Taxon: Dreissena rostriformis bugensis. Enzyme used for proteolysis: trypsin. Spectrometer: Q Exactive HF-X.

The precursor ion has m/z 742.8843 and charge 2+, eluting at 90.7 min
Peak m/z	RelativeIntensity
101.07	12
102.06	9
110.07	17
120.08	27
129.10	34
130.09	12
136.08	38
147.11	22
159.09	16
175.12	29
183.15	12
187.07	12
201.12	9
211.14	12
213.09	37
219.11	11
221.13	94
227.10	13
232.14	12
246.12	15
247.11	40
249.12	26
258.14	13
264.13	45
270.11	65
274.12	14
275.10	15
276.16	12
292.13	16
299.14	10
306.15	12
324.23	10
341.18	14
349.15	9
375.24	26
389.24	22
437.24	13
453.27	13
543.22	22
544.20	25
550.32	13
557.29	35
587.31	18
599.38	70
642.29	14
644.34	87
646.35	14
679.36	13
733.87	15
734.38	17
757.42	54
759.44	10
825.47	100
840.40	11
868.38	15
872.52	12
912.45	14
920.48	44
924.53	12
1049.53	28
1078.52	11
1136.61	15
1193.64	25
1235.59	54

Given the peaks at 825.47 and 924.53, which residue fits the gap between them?
The distance between the peaks is 99.06, which fits the residue mass of valine (V), 99.07.

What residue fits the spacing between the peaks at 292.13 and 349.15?
Observed 57.02, residue mass 57.02, matched to glycine (G).

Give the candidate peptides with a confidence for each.
* QYGPDVPEPILEK, confident

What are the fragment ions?
147.11 [y1+]; 276.16 [y2+]; 389.24 [y3+]; 599.38 [y5+]; 825.47 [y7+]; 924.53 [y8+]; 1136.61 [y10+]; 1193.64 [y11+]; 292.13 [b2+]; 349.15 [b3+]; 129.10 [y1-H2O+]; 130.09 [y1-NH3+]; 258.14 [y2-H2O+]; 274.12 [b2-H2O+]; 275.10 [b2-NH3+]; 543.22 [b5-H2O+]; 544.20 [b5-NH3+]; 642.29 [b6-H2O+]; 868.38 [b8-H2O+]; 1078.52 [b10-H2O+]; 101.07 [a1+]; 264.13 [a2+]; 734.38 [prec-NH3++]; 270.11 [internal-GPD]; 324.23 [internal-PIL]; 437.24 [internal-PEPI]; 453.27 [internal-EPIL]; 550.32 [internal-PEPIL]; 679.36 [internal-PEPILE]; 102.06 [immonium E]; 136.08 [immonium Y]